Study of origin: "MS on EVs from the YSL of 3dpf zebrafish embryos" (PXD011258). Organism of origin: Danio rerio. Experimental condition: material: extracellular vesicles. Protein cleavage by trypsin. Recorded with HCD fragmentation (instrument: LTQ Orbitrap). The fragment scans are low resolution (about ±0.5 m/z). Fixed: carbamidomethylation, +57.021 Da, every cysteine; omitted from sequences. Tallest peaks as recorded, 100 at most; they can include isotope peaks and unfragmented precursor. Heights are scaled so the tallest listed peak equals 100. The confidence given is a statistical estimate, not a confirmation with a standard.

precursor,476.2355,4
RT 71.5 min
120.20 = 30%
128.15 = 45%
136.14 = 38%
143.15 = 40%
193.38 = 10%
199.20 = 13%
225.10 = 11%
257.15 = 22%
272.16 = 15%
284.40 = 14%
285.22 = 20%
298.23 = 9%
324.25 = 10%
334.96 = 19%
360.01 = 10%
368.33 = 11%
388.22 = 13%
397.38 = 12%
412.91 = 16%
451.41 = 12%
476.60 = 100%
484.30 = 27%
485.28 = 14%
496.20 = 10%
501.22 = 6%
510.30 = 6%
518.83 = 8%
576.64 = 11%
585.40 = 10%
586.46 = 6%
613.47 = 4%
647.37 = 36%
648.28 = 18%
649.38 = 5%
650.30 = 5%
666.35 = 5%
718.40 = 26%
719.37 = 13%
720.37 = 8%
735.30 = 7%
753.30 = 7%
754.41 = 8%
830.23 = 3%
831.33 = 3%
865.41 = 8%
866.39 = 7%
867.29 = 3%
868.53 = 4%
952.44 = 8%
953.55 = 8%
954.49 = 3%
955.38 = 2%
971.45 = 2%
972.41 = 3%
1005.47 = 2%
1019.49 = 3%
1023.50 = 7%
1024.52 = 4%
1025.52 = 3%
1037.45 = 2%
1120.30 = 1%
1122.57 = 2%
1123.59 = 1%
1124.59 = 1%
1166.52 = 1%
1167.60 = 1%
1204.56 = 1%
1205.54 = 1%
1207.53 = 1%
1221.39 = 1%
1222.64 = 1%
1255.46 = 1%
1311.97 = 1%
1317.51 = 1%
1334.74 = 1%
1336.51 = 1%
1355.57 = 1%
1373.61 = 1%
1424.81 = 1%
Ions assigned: {"397.38": "y3", "199.20": "y3++", "484.30": "y4", "647.37": "y5", "324.25": "y5++", "718.40": "y6", "360.01": "y6++", "865.41": "y7", "952.44": "y8", "1023.50": "y9", "1122.57": "y10", "285.22": "b2", "143.15": "b2++", "496.20": "b4", "1037.45": "b9", "753.30": "b13++", "1005.47": "y9-H2O", "1019.49": "b9-H2O", "510.30": "b9-H2O++", "128.15": "a1", "257.15": "a2", "120.20": "Imm-F", "136.14": "Imm-Y", "648.28": "y5 13C", "719.37": "y6 13C", "1024.52": "y9 13C", "1123.59": "y10 13C"}
Proposed peptide: [+42.0106]-IEPNM[+15.9949]HVASFAYSHIK
Estimated probability: 75%
Alternative assignments: other (confidence 25%)
Observed mass: 1900.913 Da